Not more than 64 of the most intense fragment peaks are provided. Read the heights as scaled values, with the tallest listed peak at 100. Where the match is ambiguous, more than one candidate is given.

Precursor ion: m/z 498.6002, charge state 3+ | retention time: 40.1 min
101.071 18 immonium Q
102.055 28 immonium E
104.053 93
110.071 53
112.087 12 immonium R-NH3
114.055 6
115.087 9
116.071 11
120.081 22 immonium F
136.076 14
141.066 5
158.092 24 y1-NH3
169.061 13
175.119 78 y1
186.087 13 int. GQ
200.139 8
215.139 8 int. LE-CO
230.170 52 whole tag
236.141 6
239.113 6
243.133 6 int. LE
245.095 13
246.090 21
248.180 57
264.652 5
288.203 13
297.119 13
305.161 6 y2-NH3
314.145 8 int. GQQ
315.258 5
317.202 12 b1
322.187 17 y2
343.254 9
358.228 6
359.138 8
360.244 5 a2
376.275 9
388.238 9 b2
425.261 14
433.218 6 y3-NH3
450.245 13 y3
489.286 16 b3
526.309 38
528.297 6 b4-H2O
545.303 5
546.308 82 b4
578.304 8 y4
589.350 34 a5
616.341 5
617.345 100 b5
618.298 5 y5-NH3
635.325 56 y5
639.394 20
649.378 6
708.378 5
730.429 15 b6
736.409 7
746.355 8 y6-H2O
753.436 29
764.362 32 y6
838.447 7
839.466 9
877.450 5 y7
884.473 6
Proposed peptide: (+229.16)-SATGALEGQQFR
Confidence: 99%
Modified residues: a TMT 6/10/11-plex tag on the N-terminus
Monoisotopic mass: 1492.7837 Da
Error: -3.3 ppm
Share of listed intensity explained: 57%
Bond coverage: 11 of 11
Termini: one end was not made by the enzyme

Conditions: In terms of species, the sample is from Oreochromis niloticus niloticus. The sample: fraction: 10. Proteolytic enzyme: trypsin. The instrument in this experiment was Q Exactive; ions were fragmented by HCD.